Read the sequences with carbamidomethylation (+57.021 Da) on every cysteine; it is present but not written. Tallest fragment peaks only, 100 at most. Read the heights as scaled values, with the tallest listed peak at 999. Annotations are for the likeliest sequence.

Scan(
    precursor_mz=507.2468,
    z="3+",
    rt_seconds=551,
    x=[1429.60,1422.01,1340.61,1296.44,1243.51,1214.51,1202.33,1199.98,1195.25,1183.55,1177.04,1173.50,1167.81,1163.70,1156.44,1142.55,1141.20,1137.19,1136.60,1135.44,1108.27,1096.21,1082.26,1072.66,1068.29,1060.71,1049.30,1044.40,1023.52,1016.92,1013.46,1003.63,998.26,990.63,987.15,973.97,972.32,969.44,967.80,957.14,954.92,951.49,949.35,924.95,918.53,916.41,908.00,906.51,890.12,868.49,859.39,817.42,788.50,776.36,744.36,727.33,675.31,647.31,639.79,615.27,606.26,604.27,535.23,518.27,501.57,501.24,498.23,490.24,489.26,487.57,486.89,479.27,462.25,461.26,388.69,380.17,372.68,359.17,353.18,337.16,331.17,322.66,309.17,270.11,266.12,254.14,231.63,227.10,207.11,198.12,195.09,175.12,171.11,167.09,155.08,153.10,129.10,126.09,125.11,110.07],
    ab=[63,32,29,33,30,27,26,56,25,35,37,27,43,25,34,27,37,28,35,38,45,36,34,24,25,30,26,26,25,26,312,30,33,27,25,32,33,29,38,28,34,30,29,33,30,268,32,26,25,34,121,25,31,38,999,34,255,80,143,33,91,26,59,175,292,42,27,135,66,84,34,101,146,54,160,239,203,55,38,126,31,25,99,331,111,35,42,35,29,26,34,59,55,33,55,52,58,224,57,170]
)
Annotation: 175.12 (y1 +R); 518.27 (y4 +SQQ); 647.31 (y5 +E); 744.36 (y6 +P); 372.68 (y6++); 859.39 (y7 +D); 916.41 (y8 +G); 1013.46 (y9 +P); 604.27 (y11++ +GH); 639.79 (y12++ +A); 675.31 (y13++ +A); 171.11 (b1 +(ac)-K); 254.14 (b5++); 331.17 (b7++ +PG); 776.36 (b8 +D); 388.69 (b8++); 727.33 (y6-NH3); 498.23 (y9-H2O++); 353.18 (b4-NH3); 489.26 (b5-H2O); 490.24 (b5-NH3); 322.66 (b7-NH3++); 380.17 (b8-NH3++); 501.24 (p-H2O+++); 501.57 (p-NH3+++); 155.08 (int(PG)); 167.09 (int(GH-CO)); 195.09 (int(GH)); 227.10 (int(PE)); 266.12 (int(AGH)); 270.11 (int(PGD)); 337.16 (int(AAGH)); 110.07 (imm. H)
Leading candidate: (ac)-KAAGHPGDPESQQR - confident, 99%
Calculated monoisotopic mass: 1518.7175 Da | Explained intensity: 63% | Source protein: Talin-1 (TLN1, Q9Y490) | Taxon: Homo sapiens

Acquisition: The material is from Homo sapiens. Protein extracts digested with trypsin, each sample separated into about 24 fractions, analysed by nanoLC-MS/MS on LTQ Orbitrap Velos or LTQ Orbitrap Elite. The digesting enzyme was trypsin. Note that fragmentation was by HCD.